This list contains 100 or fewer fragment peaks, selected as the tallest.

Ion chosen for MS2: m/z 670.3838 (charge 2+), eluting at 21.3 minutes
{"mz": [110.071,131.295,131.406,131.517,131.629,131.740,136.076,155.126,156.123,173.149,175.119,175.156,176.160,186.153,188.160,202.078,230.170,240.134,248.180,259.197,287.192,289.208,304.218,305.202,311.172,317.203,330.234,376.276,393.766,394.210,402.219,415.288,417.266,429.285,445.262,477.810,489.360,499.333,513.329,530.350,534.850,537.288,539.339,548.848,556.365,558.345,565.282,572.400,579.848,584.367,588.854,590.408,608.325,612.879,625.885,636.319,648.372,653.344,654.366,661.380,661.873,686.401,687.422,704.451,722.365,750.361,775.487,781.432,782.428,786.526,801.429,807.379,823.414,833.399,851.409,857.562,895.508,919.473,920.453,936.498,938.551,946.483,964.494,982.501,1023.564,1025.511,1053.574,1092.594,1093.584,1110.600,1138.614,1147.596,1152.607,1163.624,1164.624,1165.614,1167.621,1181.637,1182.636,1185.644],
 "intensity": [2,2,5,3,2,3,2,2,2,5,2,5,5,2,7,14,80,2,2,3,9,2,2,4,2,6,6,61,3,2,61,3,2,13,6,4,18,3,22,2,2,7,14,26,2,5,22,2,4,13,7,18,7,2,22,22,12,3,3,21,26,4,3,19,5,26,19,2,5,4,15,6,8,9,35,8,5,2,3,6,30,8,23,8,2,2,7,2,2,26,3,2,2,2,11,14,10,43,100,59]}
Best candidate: (+229.16)-GDYANTIK(+229.16)
Conf.: 99%
Modifications: a TMT 6/10/11-plex tag on the N-terminus and a TMT 6/10/11-plex tag on K8 | Matched intensity: 48% | Protein: RagB/SusD family nutrient uptake outer membrane protein (EG352_09535, A0AAD1DV30) | Protein positions: 239-246 | Measured neutral mass: 1338.753 Da | Order taken from the database: none
Ions assigned:
136.076,immonium Y
230.170,intact tag
259.197,a1
287.192,b1
376.276,y1
402.219,b2
489.360,y2
537.288,a3
565.282,b3
572.400,y3-H2O
590.408,y3
608.325,a4
636.319,b4
661.380,parent-H2O 2+
661.873,parent-NH3 2+
687.422,y4-NH3
704.451,y4
722.365,a5
750.361,b5
775.487,y5
823.414,a6
833.399,b6-H2O
851.409,b6
936.498,a7
938.551,y6
946.483,b7-H2O
964.494,b7
1053.574,y7

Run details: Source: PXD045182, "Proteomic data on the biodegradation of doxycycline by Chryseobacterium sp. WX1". The sample is from Chryseobacterium sp. P567. Sample details: strain: WX1; material: cells; time: 24 h; medium: doxycycline degradation medium. The proteins had been digested by trypsin. Spectra from Orbitrap Exploris 480, fragmentation method HCD.